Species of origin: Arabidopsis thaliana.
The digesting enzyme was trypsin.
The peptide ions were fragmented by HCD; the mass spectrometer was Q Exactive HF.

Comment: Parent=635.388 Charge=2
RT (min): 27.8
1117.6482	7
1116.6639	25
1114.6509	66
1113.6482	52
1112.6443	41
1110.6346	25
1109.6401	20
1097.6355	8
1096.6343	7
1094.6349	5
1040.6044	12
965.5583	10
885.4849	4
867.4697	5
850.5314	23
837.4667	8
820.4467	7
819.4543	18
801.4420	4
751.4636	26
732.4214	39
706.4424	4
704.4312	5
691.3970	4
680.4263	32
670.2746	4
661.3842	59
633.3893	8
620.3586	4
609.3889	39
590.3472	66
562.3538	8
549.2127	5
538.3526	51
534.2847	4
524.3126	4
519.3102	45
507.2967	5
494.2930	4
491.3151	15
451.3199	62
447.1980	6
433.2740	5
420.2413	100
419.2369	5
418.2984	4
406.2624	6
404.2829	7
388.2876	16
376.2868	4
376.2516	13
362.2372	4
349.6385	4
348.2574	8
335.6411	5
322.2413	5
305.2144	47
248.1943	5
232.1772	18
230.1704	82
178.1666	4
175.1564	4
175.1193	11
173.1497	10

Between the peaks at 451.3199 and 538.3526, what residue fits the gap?
The gap comes to 87.0327. The residue that fits is serine (S), residue mass 87.0320.

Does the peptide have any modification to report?
Yes, it carries a TMTpro tag on the N-terminus and a TMTpro tag on K7.

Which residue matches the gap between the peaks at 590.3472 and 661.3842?
The difference is 71.0370, which corresponds to alanine (A), residue mass 71.0371.

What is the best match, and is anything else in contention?
#1 [TMTpro]-DVAAASK[TMTpro], 99%

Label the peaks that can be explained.
305.2144 = intact tag, 420.2413 = b1, 451.3199 = y1, 491.3151 = a2, 519.3102 = b2, 538.3526 = y2, 562.3538 = a3, 590.3472 = b3, 609.3889 = y3, 633.3893 = a4, 661.3842 = b4, 680.4263 = y4, 704.4312 = a5, 732.4214 = b5, 751.4636 = y5, 801.4420 = b6-H2O, 819.4543 = b6, 850.5314 = y6

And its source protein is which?
At5g27820 (At5g27820, Q8LDK5), residues 62 to 68.

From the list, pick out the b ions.
b1, b2, b3, b4, b5 and b6.

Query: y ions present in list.
y1, y2, y3, y4, y5 and y6.